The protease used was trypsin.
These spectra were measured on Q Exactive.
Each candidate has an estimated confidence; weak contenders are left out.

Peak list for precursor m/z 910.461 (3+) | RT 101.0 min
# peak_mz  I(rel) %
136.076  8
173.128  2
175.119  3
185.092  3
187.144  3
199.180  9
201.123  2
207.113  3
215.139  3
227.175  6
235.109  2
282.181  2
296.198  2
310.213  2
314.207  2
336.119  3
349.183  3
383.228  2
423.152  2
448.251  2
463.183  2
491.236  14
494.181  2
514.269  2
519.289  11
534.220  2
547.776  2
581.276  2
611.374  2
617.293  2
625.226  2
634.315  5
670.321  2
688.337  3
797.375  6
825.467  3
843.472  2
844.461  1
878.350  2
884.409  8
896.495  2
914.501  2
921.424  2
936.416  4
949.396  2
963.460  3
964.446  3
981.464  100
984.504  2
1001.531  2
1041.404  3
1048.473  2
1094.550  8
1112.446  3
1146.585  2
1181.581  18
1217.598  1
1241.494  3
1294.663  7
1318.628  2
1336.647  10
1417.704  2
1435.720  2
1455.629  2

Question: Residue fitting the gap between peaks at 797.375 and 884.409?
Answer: The separation is 87.034, consistent with serine (S) at residue mass 87.032.

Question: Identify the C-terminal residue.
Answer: Arginine, symbol R.

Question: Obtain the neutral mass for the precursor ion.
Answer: Result 2728.361 Da; calc: (m/z − 1.00728) × 3.

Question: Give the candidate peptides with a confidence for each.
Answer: LISSPLTMASYGDVLSLPSYDAVSSR
Posterior probability: 0.99
Other possibilities: none

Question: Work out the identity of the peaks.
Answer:
| m/z | ion |
|---|---|
| 136.076 | Imm-Y |
| 173.128 | int IS-CO |
| 175.119 | y1 |
| 185.092 | int SP |
| 187.144 | int LT-CO |
| 199.180 | a2 |
| 201.123 | int IS |
| 215.139 | int LT |
| 227.175 | b2 |
| 296.198 | b3-H2O |
| 314.207 | b3 |
| 336.119 | int YGD |
| 349.183 | y3 |
| 383.228 | b4-H2O |
| 423.152 | int SYGD |
| 448.251 | y4 |
| 463.183 | int PSYD |
| 491.236 | y9²⁺ |
| 514.269 | int PLTMA |
| 519.289 | y5 |
| 534.220 | int PSYDA |
| 547.776 | y10²⁺ |
| 611.374 | b6 |
| 617.293 | y6-NH3 |
| 634.315 | y6 |
| 797.375 | y7 |
| 843.472 | b8 |
| 884.409 | y8 |
| 896.495 | b9-H2O |
| 914.501 | b9 |
| 963.460 | y9-H2O |
| 964.446 | y9-NH3 |
| 981.464 | y9 |
| 1001.531 | b10 |
| 1094.550 | y10 |
| 1146.585 | b11-H2O |
| 1181.581 | y11 |
| 1294.663 | y12 |
| 1318.628 | b13-H2O |
| 1336.647 | b13 |
| 1417.704 | b14-H2O |
| 1435.720 | b14 |

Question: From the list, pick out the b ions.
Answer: b2, b3, b6, b8, b9, b10, b13 and b14.

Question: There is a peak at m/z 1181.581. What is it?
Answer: The peak at m/z 1181.581 comes from y11, that is, the last 11 residues (SLPSYDAVSSR), charge 1+.